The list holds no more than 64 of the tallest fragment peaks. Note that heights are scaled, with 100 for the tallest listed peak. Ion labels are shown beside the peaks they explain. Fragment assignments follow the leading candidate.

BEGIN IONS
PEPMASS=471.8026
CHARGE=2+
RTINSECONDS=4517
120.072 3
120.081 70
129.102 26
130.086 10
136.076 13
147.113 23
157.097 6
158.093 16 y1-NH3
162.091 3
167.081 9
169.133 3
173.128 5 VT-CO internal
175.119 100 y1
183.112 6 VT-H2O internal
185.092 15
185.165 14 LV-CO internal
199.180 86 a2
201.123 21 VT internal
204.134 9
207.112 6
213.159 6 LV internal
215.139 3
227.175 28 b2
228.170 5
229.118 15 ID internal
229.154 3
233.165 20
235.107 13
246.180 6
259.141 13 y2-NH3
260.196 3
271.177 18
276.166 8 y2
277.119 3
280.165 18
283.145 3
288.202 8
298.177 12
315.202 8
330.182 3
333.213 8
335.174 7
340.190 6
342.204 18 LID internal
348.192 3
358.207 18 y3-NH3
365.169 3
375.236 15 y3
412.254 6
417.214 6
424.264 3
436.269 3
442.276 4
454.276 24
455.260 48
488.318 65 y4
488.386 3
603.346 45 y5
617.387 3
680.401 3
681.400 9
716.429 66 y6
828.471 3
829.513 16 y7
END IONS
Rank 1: LLIDLVTR (almost certain, 99%)
Molecular formula: C43H79N11O12 | Monoisotopic mass: 941.5910 Da | Bond coverage: 7 of 7 | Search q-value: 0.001 | Organism: Treponema denticola | Measured neutral mass: 941.591 Da

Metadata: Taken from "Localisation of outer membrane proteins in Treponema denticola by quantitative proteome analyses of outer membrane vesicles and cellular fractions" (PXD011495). Origin (species): Treponema denticola ATCC 35405. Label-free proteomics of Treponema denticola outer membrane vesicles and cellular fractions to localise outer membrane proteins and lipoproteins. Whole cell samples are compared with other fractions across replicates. Protein digestion was performed with trypsin. Instrument for these spectra: Q Exactive.